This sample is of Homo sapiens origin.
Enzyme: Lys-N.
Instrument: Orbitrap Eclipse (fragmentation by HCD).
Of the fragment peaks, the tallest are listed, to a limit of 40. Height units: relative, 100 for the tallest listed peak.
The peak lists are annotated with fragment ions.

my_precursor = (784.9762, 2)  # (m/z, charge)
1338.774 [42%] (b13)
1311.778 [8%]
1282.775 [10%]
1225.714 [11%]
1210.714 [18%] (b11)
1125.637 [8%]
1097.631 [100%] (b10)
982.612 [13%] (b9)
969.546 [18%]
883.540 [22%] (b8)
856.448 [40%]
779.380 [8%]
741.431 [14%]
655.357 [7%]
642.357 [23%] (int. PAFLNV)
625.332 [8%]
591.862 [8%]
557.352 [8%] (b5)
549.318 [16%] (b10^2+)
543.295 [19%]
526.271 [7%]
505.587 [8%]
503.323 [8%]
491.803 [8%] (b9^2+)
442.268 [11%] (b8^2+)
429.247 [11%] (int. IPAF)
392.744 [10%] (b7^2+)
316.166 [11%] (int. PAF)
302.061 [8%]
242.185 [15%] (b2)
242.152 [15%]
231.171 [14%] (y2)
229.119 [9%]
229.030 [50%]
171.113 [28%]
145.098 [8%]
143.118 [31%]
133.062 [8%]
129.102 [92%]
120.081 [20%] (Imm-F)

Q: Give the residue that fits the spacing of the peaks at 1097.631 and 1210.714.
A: The spacing comes out at 113.083. That corresponds to leucine or isoleucine (L/I), residue mass 113.084.

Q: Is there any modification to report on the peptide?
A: No, none to report.

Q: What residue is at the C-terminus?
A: V, valine.

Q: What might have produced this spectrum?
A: KIPAFLNVVDIAGLV - 99%

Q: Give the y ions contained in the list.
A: y2.

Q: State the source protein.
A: Obg-like ATPase 1 (OLA1, Q9NTK5), residues 83 to 97.